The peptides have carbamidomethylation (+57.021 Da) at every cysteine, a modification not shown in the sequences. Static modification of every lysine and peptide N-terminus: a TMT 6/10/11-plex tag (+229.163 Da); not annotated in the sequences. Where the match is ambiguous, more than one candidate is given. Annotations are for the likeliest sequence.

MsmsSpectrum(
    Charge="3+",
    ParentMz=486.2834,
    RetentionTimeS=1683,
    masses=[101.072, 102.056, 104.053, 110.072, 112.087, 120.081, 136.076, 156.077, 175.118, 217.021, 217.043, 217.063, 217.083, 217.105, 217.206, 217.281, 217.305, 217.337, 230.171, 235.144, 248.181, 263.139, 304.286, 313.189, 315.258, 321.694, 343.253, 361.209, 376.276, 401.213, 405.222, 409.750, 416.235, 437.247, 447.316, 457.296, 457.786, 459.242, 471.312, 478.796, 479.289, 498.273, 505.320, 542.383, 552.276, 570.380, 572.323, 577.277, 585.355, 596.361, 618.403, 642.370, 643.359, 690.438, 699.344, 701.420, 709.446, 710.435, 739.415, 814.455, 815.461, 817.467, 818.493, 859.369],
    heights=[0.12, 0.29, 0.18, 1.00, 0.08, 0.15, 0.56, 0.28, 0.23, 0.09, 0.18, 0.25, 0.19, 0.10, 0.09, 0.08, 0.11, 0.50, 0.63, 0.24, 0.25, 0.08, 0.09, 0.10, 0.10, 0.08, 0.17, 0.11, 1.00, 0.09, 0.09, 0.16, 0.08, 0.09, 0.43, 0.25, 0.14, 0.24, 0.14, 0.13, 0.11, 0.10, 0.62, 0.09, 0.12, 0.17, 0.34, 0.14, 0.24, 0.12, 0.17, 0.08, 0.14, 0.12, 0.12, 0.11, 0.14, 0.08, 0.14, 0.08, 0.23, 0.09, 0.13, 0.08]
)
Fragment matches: y1 +K (376.276), y2 +E (505.320), y3 +H (642.370), y3++ (321.694), b1 +I (343.253), b2 +N (457.296), b3 +I (570.380), b4 +M (701.420), b5 +N (815.461), a1 (315.258), a3 (542.383), immonium E (102.056), immonium M (104.053), immonium H (110.072), cleaved tag (230.171)
Candidate peptides:
1) INIMNHEK 99%
Elemental formula: C58[13C]8H111N15[15N]2O17S | Calculated mass: 1455.8274 Da | Mass error: +0.7 ppm | Explained intensity: 39% | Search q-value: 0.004 | Precursor neutral mass: 1455.828 Da | Residues whose order the peaks leave open: none
Likely co-fragmented peptide: MHTCFDVYR, 3+, precursor 486.57. Ions: y1 (175.118), y3 (437.247), y4 (552.276), y5 (699.344), y6 (859.369)

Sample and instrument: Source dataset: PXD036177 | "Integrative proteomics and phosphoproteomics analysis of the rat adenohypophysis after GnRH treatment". The sample under study is from Rattus norvegicus. Sample details: material: adenohypophysis; multiplexed conditions: negative control and GnRH (gonadorelin) treated. Protein cleavage by trypsin. Acquisition details: instrument Q Exactive HF, fragmentation HCD.